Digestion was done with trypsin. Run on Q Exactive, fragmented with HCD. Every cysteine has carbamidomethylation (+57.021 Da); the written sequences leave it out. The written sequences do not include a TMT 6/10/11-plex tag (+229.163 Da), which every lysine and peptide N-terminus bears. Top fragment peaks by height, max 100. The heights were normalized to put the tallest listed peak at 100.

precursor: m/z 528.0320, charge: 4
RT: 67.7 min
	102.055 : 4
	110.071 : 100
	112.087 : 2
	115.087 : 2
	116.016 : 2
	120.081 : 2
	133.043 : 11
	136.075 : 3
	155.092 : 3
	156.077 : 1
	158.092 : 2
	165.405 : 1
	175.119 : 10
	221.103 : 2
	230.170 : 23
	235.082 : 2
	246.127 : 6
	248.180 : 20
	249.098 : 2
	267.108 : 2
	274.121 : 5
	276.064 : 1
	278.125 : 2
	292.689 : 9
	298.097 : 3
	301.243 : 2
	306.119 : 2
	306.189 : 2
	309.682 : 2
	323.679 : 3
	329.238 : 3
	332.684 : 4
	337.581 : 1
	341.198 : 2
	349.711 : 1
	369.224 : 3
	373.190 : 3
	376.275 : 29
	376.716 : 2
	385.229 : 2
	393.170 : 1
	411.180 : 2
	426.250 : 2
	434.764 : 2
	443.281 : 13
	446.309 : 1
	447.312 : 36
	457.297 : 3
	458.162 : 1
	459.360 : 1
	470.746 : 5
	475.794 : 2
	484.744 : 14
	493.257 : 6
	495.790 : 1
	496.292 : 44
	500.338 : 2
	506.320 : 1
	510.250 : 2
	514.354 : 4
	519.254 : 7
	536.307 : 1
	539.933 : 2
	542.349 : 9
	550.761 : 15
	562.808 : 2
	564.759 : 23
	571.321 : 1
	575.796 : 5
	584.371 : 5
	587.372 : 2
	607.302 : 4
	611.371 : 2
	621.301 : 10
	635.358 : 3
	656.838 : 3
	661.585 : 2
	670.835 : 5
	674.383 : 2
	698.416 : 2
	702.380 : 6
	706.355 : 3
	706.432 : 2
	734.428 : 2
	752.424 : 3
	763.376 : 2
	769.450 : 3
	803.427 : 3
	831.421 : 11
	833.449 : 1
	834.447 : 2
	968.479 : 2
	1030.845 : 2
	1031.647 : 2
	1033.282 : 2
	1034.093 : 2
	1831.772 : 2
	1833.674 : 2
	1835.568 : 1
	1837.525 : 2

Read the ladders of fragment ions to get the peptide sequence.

Precursor neutral mass is 2108.099 Da (m/z 528.0320, charge state 4+).

With water plus a proton (19.018) as the starting point, the y ladder from the C-terminus reads:
y1 376.275: +357.257 = K(+229.16)
y2 447.312: +71.037 = A
y3 584.371: +137.059 = H
y4 698.416: +114.045 = N
y5 769.450: +71.034 = A
The gap from the last y ion to the whole peptide (MH+) is 1339.66, which corresponds to a gap, left open

The b series goes from the N-terminus, and its starting value is a proton (1.007):
b1 329.238: +328.231 = V with the terminal +229.16
b2 443.281: +114.043 = N
b3 542.349: +99.068 = V
b4 702.380: +160.031 = C(+57.02)
b5 831.421: +129.041 = E
b6 968.479: +137.058 = H

Across the two ladders, b 968.479 to the complement of y 769.450: 372.18 = a gap, left open

Putting the steps together: VNVCEH[372.18]ANHAK. This is not a full sequence.

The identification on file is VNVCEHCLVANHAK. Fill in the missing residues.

372.18 = C[+57.0215]LV (calculated 372.183)
The peptide's calculated mass is 2108.102 Da.

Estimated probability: 99%
Annotation:
mz,ion
110.07,H immonium
447.31,y2
376.28,y1
564.76,b7 2+
230.17,cleaved tag
484.74,b6 2+
443.28,b2
831.42,b5
133.04,C(cam) immonium
621.30,b8 2+
292.69,y3 2+
542.35,b3
246.13,int CL-CO
702.38,b4
670.84,b9 2+
274.12,int CL
584.37,y3
514.35,a3
102.06,E immonium
373.19,int CLV
329.24,b1
769.45,y5
803.43,a5
752.42,y5-NH3
298.10,int HC
706.36,b10 2+
968.48,b6
698.42,y4
376.72,y5-NH3 2+
562.81,y8-NH3 2+
301.24,a1
249.10,int EH-H2O
674.38,a4
267.11,int EH
510.25,int HCLV
763.38,b11 2+
341.20,y4-NH3 2+
385.23,y5 2+
434.76,y6 2+
426.25,b2-NH3
411.18,int HCL
349.71,y4 2+
571.32,y8 2+